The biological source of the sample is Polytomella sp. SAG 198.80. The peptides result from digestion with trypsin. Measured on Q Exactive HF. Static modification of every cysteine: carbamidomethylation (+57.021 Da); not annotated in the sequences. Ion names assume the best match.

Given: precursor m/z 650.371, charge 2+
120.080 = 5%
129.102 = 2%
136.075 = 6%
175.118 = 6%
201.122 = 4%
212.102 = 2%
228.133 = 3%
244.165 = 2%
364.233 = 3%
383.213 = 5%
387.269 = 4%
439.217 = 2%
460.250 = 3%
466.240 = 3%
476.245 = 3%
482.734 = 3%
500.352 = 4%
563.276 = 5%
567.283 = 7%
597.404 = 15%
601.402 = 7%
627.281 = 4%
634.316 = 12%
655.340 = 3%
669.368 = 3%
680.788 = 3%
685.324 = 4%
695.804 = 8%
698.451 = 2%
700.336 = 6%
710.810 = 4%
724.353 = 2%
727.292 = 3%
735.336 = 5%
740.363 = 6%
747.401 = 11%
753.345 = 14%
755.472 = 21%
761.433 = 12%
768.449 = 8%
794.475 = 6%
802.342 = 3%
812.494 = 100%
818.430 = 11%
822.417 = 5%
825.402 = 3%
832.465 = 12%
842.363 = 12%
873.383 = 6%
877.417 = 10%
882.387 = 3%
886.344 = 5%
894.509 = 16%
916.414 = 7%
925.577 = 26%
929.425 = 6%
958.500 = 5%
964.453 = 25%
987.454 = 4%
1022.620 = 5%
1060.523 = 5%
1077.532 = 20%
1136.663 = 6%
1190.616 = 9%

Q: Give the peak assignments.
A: y1+ = 175.118; y3+ = 387.269; y4+ = 500.352; y5+ = 597.404; y6+ = 698.451; y7+ = 755.472; y8+ = 812.494; y9+ = 925.577; y10+ = 1022.620; y12+ = 1136.663; b8-H2O+ = 685.324; GGP internal = 212.102; LGG internal = 228.133; Y immonium = 136.075

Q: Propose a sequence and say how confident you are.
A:
1) YGGPLGGTPLVIR 0.99

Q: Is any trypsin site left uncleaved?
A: None present.